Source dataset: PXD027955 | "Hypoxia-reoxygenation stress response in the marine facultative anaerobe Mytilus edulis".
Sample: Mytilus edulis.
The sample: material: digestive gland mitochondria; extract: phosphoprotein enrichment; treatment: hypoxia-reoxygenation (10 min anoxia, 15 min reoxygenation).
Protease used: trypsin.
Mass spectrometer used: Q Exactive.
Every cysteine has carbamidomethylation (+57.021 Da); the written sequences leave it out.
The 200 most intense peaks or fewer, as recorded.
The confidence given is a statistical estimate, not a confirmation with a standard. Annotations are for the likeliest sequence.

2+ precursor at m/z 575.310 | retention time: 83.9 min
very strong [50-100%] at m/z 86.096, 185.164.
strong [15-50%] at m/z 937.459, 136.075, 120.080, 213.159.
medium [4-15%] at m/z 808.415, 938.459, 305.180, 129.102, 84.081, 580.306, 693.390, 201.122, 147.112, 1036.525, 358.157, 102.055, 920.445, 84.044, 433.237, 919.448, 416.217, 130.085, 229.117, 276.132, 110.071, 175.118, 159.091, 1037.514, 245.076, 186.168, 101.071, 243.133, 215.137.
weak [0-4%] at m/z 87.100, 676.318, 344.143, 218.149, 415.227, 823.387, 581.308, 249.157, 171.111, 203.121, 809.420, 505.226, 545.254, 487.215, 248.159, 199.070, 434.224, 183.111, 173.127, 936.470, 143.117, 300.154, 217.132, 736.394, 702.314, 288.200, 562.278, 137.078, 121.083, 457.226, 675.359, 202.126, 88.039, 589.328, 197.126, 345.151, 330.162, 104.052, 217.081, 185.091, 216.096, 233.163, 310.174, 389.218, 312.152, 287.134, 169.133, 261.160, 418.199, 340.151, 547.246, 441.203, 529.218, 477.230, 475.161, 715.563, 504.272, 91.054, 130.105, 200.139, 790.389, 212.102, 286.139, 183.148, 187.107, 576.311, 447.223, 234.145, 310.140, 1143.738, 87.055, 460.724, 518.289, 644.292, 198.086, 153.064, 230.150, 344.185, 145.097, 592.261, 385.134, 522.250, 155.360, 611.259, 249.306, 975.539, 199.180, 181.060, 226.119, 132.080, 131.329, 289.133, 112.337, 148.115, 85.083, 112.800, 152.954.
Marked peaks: 147.112 [y1 +K]; 218.149 [y2 +A]; 305.180 [y3 +S]; 433.237 [y4 +Q]; 580.306 [y5 +F]; 693.390 [y6 +L]; 808.415 [y7 +D]; 937.459 [y8 +E]; 1036.525 [y9 +V]; 213.159 [b2 +IV]; 457.226 [b4 +ED]; 129.102 [y1-H2O]; 130.085 [y1-NH3]; 200.139 [y2-H2O]; 201.122 [y2-NH3]; 415.227 [y4-H2O]; 416.217 [y4-NH3]; 919.448 [y8-H2O]; 460.724 [y8-NH3++]; 185.164 [a2]; 198.086 [int QS-H2O]; 216.096 [int QS]; 217.081 [int ED-CO]; 229.117 [int VE]; 233.163 [int LF-CO]; 245.076 [int ED]; 261.160 [int LF]; 276.132 [int FQ]; 287.134 [int QSA]; 340.151 [int EDL-H2O]; 344.143 [int VED]; 358.157 [int EDL]; 389.218 [int LFQ]; 505.226 [int EDLF]; 84.044 [immonium E-H2O]; 84.081 [immonium K-NH3]; 86.096 [immonium L/I]; 88.039 [immonium D]; 101.071 [immonium Q]; 102.055 [immonium E]; 120.080 [immonium F]; 85.083 [immonium K-NH3 isotope]; 87.100 [immonium L/I isotope]; 121.083 [immonium F isotope]; 130.105 [y1-H2O isotope]; 148.115 [y1 isotope]; 186.168 [a2 isotope]; 202.126 [y2-NH3 isotope]; 581.308 [y5 isotope]; 809.420 [y7 isotope]; 920.445 [y8-H2O isotope]; 938.459 [y8 isotope]
Interpretation: IVEDLFQSAK
Match confidence: very high
Elemental formula: C52H84N12O17 | Theoretical neutral mass: 1148.6077 Da | Backbone bonds with an ion: 9 of 9 | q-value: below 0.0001 | Species: Mytilus edulis | Measured neutral mass: 1148.605 Da | Order not shown by the fragments: none
Likely interfering peptide: LGELFAGVQSK (2+, m/z 574.82): 171.111 [b2]; 234.145 [y2]; 300.154 [b3]; 518.289 [y5]; 589.328 [y6]; 736.394 [y7]